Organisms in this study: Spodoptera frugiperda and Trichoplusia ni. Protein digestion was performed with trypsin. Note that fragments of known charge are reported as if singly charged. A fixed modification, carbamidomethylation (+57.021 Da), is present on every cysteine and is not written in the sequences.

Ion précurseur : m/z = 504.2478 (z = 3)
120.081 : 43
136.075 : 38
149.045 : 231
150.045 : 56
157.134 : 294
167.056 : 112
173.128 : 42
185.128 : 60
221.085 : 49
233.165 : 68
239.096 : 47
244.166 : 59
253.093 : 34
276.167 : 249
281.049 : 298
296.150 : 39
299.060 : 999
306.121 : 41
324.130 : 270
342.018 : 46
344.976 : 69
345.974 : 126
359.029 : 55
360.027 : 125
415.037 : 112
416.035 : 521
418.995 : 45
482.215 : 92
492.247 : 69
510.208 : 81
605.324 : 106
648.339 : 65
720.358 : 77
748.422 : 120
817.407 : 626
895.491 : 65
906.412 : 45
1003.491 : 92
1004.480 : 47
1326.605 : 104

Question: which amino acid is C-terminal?
Arginine, R.

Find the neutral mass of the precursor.
Taking the proton mass 1.00728 off the m/z and then multiplying by 3 gives 1509.722 Da.

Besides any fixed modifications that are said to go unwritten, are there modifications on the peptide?
No, none.

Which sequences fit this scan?
ALADHWPDLTDTR
Estimated confidence: 0.99
Runners-up: none

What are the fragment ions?
y7 at 817.407 | a2 at 157.134 | internal ADH at 324.130 | y2 at 276.167 | y5 at 605.324 | y11 at 1326.605 | y8 at 1003.491 | internal ADHW at 510.208 | y6 at 720.358 | y4 at 492.247 | b2 at 185.128 | b8 at 906.412